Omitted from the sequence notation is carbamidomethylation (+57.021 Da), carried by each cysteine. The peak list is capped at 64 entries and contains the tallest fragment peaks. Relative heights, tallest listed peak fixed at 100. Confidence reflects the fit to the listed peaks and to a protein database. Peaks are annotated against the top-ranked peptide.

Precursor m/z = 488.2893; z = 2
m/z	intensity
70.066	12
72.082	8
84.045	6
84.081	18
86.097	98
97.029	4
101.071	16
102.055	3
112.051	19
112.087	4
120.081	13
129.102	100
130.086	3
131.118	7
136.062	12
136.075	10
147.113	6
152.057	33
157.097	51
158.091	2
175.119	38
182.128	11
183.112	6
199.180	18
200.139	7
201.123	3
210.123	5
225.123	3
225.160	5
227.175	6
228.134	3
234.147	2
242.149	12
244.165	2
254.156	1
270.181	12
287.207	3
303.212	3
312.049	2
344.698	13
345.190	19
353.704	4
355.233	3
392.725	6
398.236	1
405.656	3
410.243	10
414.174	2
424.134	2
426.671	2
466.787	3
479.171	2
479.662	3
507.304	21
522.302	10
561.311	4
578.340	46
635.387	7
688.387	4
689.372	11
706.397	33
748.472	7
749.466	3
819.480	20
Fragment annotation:
84.045 → imm. Q-NH3
84.081 → imm. K-NH3
86.097 → imm. L/I
101.071 → imm. Q
112.087 → imm. R-NH3
120.081 → imm. F
129.102 → a1
157.097 → b1
158.091 → y1-NH3
175.119 → y1
242.149 → internal LQ
254.156 → y4(2+)
270.181 → b2
303.212 → y2
345.190 → y6-NH3(2+)
353.704 → y6(2+)
392.725 → b7-NH3(2+)
398.236 → b3
410.243 → y7(2+)
507.304 → y4
561.311 → y5-NH3
578.340 → y5
689.372 → y6-NH3
706.397 → y6
819.480 → y7
Interpretation: [Carbamyl]-ILQAGFKR 99%
Elemental formula: C44H74N14O11
Matched intensity: 68%
Source protein: Microtubule-associated protein RP/EB family member 1 (MAPRE1, Q15691)
Position in protein: 77-84
Measured neutral mass: 974.564 Da
Order not fixed by the main ion series: G5-F6

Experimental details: Sample from Homo sapiens. Sample details: material: lung tissue; clinical group: lung squamous cell carcinoma tumor; method: label-free LC-MS/MS, Q Exactive, basic reversed-phase fractionation; fraction: bRPLC fraction 05. Peptides were produced with trypsin as the protease. Fragment ions were generated by HCD.